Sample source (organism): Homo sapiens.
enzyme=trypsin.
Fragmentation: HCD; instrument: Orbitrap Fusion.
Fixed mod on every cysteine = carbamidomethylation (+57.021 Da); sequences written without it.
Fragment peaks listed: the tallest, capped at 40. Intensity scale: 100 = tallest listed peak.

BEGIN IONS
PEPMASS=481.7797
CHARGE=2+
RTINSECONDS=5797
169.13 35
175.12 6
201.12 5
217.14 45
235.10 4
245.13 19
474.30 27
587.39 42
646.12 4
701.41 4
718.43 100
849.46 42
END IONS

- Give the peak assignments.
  {"y1": 175.12, "y4": 474.30, "y5": 587.39, "y6": 718.43, "y7": 849.46, "b2": 245.13, "a2": 217.14, "internal LS": 201.12}

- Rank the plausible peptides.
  {"IMMLSVLR": "confident"}

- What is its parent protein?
  UDP-glucose:glycoprotein glucosyltransferase 2 (UGGT2, Q9NYU1), residues 1248 to 1255.